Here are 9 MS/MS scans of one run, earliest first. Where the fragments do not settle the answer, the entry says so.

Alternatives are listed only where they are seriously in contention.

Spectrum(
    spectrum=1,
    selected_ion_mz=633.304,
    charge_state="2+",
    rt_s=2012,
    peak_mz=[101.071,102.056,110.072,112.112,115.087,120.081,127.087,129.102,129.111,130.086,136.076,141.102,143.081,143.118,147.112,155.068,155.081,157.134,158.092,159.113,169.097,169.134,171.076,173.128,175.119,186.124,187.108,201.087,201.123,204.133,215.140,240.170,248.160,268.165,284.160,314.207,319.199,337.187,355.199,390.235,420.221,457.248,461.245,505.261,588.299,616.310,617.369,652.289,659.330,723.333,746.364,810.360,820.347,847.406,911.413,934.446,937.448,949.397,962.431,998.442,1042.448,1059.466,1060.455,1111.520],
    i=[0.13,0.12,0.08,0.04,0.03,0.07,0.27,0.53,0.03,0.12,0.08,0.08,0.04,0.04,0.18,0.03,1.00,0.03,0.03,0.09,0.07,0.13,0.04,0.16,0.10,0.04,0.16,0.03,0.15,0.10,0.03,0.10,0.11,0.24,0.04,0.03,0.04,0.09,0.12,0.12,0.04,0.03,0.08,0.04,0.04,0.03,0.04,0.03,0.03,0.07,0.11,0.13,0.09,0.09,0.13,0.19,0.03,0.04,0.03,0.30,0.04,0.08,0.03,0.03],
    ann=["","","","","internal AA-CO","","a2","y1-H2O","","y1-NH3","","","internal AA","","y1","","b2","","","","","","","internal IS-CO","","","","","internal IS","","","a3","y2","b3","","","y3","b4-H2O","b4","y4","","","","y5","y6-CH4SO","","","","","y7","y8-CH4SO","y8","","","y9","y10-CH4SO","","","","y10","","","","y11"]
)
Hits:
- [Delta:H(2)C(2)]-AGISTSAM[Oxidation]DAATK, probability 90%

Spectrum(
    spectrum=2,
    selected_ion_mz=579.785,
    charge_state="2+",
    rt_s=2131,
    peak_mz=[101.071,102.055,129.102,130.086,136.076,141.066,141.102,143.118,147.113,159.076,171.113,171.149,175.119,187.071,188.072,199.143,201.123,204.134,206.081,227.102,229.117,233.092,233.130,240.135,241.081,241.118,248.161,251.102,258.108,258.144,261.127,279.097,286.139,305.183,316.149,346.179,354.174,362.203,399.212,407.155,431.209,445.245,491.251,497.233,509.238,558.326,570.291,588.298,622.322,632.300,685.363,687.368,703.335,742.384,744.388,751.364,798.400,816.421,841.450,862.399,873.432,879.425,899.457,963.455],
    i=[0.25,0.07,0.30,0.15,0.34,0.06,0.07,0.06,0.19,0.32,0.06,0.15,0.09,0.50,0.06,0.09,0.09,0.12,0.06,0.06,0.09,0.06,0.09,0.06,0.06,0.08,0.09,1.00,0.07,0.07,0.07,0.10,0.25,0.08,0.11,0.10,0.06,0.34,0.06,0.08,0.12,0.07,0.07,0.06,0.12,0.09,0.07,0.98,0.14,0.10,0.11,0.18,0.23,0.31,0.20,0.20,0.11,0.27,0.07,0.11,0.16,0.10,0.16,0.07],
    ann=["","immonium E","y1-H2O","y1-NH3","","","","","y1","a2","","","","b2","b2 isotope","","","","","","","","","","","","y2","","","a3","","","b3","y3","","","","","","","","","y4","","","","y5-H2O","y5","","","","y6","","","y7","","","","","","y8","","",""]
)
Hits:
- DAVEGVPE[Carbamidomethyl]GTK, probability 70%

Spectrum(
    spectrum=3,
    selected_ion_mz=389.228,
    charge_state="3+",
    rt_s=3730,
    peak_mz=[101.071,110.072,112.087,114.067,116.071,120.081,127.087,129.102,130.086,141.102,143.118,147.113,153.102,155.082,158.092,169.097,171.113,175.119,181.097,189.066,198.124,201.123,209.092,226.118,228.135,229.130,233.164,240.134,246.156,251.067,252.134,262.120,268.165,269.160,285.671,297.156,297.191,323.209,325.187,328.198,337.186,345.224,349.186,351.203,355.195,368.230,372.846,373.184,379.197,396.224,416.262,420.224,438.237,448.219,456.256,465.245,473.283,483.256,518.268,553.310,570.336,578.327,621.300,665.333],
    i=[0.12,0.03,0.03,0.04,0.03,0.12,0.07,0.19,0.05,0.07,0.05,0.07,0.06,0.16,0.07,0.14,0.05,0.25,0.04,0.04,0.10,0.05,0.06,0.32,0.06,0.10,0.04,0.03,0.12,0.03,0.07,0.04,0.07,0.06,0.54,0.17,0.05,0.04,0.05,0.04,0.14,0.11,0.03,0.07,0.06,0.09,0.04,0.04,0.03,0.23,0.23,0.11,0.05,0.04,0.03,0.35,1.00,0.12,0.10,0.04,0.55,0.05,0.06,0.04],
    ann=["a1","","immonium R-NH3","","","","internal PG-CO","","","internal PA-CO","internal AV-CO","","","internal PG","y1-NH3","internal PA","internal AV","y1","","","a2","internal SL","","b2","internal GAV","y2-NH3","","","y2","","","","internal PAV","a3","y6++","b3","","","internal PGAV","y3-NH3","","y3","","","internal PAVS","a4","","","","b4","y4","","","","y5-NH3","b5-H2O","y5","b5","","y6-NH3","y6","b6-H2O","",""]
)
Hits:
- [Carbamidomethyl]-APAVSLPGAVAR, probability 70%

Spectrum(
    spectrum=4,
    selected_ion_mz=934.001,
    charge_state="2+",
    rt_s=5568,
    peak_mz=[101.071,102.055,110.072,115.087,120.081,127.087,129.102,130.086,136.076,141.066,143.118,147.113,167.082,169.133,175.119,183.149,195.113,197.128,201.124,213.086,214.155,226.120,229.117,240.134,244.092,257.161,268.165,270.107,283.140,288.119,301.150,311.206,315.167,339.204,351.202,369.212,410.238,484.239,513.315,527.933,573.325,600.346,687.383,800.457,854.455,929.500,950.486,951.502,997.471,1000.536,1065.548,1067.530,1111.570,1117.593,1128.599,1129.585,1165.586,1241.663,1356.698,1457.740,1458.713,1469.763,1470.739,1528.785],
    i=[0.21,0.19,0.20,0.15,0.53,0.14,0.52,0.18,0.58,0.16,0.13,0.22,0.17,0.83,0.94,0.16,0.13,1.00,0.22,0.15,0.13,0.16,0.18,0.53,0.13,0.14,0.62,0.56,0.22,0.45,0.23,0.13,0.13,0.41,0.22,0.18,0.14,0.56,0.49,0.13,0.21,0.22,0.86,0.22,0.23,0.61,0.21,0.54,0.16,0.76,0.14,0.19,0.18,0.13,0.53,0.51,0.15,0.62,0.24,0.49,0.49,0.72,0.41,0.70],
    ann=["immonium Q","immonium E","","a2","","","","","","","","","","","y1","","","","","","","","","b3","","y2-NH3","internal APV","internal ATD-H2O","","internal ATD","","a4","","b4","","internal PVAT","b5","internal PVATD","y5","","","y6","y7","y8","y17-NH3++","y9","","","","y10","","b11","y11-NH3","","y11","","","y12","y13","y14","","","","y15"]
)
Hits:
- AAPVATDLQAELSSPAAVR, probability 99%

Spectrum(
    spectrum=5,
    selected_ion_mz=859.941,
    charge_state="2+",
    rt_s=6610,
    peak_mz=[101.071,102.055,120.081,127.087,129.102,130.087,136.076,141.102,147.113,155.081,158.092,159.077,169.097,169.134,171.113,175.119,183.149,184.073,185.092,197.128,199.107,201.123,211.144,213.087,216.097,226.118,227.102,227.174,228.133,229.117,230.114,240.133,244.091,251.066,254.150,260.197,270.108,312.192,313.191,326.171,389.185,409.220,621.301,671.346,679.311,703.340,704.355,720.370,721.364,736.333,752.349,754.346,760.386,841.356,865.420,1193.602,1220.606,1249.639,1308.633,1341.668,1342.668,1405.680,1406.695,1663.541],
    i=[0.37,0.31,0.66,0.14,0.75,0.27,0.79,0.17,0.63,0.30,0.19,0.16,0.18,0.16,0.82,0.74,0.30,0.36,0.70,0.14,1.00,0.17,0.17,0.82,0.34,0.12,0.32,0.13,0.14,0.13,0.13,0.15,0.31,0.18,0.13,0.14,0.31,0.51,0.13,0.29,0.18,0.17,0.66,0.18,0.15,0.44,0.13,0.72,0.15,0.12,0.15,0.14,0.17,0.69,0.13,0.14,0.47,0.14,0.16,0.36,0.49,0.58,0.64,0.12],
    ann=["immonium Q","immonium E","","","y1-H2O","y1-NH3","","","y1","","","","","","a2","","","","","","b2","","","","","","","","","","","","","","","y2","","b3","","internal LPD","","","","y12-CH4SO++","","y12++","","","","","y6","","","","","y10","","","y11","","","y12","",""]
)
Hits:
- TPLPDLSQLSM[Oxidation]EEIK isolated at M+2, probability 99%

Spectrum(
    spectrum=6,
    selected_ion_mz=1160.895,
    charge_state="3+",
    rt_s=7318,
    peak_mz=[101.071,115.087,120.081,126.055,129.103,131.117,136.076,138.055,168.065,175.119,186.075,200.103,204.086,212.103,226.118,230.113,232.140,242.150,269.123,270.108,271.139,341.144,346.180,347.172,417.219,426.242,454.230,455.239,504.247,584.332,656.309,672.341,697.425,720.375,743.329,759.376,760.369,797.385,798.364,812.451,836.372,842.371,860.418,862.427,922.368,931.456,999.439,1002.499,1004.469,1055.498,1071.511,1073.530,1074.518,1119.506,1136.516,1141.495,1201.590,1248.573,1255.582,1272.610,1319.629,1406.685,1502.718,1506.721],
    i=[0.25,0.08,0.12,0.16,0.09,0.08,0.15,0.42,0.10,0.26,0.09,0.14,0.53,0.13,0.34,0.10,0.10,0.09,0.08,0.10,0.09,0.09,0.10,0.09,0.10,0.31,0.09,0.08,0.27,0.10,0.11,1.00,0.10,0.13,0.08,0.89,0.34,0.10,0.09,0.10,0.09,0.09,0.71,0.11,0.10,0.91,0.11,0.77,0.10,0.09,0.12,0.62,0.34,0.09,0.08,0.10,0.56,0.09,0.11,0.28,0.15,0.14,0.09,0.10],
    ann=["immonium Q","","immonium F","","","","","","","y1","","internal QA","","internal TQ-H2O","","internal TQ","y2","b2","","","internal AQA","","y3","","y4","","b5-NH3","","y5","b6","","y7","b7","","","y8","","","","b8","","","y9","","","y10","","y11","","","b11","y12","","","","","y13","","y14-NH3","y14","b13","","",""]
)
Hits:
- LQGTALLDGSDTFGELDSSATQAQAAATSPASANGR isolated at M+1, probability 95%
- LQGTALLDGSDTFGELDSSATQ[Deamidated]AQAAATSPASANGR, probability 5%

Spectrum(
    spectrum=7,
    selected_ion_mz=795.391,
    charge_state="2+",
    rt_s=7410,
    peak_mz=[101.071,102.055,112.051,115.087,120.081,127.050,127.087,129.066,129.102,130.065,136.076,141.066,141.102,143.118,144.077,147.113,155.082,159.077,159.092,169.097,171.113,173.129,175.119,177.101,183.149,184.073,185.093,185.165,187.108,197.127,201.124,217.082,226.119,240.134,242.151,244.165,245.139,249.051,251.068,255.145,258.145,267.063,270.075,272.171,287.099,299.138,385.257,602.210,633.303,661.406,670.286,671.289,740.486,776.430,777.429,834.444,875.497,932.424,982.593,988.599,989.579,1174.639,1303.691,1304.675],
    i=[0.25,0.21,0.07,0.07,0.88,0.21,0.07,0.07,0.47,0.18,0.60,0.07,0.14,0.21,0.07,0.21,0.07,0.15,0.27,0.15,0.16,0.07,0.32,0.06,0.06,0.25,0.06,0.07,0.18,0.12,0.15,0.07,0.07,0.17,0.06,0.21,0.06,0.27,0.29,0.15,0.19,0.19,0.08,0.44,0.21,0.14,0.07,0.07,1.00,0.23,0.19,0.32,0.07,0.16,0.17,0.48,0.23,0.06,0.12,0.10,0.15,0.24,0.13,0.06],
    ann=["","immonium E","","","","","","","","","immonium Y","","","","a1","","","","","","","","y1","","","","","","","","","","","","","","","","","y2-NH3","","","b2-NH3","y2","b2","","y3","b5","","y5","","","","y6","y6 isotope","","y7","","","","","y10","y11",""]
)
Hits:
- [Carbamidomethyl]-NDEGEIVDLYIPR, probability 65%
- ND[Carbamidomethyl]EGEIVDLYIPR, probability 10%

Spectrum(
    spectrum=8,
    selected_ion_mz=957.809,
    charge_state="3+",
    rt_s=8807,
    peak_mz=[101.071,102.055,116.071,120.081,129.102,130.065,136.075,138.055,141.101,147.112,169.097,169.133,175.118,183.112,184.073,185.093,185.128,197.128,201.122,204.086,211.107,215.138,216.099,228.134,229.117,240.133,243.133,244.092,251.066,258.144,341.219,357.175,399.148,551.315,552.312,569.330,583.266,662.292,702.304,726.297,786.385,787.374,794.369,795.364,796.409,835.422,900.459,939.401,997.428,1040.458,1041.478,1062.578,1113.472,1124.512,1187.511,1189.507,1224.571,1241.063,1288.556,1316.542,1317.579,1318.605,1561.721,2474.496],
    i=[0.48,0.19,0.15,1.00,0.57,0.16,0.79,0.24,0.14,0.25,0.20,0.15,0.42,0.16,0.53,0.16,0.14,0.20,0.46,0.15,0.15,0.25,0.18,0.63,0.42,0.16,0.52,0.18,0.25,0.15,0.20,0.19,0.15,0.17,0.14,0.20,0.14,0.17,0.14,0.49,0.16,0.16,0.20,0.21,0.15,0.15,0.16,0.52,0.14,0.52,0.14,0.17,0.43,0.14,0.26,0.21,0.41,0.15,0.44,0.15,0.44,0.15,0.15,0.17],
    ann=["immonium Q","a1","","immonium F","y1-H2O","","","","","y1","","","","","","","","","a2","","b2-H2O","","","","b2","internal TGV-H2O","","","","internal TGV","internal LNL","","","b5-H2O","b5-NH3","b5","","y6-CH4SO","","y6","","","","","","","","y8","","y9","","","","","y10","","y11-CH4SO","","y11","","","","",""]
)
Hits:
- EVLNLLDTGVQQSAITFTNVTM[Oxidation]ESDK isolated at M+2, probability 85%

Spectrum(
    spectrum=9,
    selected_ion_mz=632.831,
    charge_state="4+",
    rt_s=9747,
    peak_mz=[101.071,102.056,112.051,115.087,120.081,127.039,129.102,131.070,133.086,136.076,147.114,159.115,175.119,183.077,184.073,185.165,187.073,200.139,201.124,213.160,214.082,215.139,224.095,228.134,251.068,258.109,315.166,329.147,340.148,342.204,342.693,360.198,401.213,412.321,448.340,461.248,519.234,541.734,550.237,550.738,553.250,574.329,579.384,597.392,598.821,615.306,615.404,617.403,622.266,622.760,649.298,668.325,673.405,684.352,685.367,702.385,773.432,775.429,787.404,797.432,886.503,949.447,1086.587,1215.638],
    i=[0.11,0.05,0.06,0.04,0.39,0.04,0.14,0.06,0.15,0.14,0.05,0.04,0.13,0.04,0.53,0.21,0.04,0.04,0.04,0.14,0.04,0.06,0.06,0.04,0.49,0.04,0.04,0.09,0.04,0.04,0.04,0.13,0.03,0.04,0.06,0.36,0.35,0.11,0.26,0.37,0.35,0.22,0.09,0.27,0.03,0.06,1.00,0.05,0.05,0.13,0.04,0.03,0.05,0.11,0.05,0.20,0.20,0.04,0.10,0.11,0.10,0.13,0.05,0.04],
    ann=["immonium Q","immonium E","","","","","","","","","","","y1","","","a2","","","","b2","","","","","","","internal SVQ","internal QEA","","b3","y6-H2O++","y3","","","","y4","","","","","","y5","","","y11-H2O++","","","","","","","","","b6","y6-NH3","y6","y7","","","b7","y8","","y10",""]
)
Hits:
- VLELDNIADGSSVQEALAQITGQR isolated at M+1, probability 98%

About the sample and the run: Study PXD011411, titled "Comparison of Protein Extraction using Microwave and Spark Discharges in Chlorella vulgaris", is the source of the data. The origin of the sample is Chlorella vulgaris. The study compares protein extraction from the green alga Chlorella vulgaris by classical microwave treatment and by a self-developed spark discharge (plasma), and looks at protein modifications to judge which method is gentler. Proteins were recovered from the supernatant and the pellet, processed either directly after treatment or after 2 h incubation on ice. Digestion: trypsin. Acquisition details: instrument Q Exactive, fragmentation HCD.